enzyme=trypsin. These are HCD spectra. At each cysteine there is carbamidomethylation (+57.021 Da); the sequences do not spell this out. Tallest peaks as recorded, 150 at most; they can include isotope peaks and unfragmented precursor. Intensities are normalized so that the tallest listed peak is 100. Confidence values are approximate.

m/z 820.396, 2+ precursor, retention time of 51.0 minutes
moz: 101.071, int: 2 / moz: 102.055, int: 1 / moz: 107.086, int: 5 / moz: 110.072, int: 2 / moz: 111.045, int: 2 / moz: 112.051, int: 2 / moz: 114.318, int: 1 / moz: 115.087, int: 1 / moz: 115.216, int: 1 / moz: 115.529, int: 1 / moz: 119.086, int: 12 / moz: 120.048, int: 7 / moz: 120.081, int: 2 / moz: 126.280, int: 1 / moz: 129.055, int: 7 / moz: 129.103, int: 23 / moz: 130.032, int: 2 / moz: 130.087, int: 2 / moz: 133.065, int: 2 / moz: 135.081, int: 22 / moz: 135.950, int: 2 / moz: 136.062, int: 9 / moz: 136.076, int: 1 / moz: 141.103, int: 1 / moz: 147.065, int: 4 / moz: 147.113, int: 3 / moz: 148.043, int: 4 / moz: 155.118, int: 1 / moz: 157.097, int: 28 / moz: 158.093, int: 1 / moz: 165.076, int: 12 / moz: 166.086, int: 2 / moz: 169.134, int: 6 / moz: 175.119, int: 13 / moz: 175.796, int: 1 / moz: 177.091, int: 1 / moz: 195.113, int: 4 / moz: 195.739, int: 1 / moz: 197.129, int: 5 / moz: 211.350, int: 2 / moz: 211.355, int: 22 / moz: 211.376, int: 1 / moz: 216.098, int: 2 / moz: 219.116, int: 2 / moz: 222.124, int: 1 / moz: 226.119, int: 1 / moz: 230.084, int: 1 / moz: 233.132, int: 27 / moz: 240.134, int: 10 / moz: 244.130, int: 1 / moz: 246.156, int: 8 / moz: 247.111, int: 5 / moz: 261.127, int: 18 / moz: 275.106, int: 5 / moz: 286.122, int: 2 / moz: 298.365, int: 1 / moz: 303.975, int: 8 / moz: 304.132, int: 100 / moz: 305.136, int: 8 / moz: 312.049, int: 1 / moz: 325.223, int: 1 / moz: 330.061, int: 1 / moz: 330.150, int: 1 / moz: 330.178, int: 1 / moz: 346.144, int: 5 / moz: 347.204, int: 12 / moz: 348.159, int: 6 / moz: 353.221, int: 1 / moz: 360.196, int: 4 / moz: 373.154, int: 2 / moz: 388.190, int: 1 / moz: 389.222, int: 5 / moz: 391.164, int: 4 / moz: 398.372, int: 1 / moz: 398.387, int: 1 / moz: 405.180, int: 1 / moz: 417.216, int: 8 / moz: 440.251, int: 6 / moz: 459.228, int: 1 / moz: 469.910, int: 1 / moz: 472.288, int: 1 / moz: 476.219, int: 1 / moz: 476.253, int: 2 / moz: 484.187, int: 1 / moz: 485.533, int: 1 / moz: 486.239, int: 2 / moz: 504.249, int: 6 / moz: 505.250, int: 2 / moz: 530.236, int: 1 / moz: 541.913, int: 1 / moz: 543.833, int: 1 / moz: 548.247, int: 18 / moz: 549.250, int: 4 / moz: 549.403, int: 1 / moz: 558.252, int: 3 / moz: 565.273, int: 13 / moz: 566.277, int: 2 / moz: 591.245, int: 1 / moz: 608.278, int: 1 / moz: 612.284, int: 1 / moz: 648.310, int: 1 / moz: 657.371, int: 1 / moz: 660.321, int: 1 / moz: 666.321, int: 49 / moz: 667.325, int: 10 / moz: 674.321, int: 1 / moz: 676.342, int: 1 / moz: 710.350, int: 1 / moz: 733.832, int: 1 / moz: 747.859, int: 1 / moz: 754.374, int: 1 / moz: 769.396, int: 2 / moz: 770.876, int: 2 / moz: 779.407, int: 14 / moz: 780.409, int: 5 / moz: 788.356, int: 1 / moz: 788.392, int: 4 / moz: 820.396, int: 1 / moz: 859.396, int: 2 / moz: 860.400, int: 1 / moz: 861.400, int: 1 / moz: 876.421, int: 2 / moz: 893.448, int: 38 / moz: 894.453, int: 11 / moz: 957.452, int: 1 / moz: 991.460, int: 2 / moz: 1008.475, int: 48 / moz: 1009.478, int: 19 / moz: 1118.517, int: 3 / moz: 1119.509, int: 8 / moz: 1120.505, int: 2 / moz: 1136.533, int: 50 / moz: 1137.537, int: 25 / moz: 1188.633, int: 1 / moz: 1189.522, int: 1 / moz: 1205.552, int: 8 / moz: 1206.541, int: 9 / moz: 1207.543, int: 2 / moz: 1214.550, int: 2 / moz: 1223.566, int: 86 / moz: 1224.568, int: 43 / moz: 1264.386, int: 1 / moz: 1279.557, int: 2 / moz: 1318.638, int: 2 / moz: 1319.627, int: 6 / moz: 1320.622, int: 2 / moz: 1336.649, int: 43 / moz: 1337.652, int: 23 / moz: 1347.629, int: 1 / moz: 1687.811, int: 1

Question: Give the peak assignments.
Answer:
b3 304.132
y10 1223.566
y9 1136.533
y5 666.321
y8 1008.475
y10+i 1224.568
y11 1336.649
y7 893.448
b2 157.097
int(M[+15.9949]L-CO) 233.132
y9+i 1137.537
y11+i 1337.652
a2 129.103
y8+i 1009.478
int(M[+15.9949]L) 261.127
y4-NH3 548.247
y6 779.407
y4 565.273
y1 175.119
y3 347.204
y7+i 894.453
y5+i 667.325
b3-CH4SO 240.134
y10-NH3 1206.541
y9-NH3 1119.509
b4 417.216
y10-H2O 1205.552
b3+i 305.136
y2 246.156
b5-CH4SO 440.251
int(M[+15.9949]LS) 348.159
b5 504.249
y11-NH3 1319.627
int(VM[+15.9949]) 247.111
a4 389.222
y6+i 780.409
int(W[+31.9898]TA) 391.164
y4-NH3+i 549.250
int(VM[+15.9949]L) 360.196
precursor-CH4SO^2 788.392
y9-H2O 1118.517
y4+i 566.277
int(VM[+15.9949]-CO) 219.116
int(SQ) 216.098
y7-NH3 876.421
y11-H2O 1318.638
y10-NH3+i 1207.543
y11-NH3+i 1320.622
y9-NH3+i 1120.505
a5 476.253
immonium Q 101.071
b5-H2O 486.239
b3-H2O 286.122
b5+i 505.250
y5-H2O 648.310
b4-CH4SO 353.221
y1-NH3 158.093
precursor^2 820.396
y12-NH3^2 733.832
int(M[+15.9949]LS-H2O) 330.150
y3-NH3 330.178
int(M[+15.9949]LSQ) 476.219
y11-NH3^2 660.321
y10^2 612.284

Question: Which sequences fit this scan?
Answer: GVM[+15.9949]LSQDNITW[+31.9898]TAR
ID confidence: 0.90

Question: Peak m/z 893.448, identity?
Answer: m/z 893.448 = y7; the last 7 residues (NITWTAR), charge 1+.

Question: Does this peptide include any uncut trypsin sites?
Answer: Zero missed sites.

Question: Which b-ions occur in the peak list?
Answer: b2, b3, b4 and b5.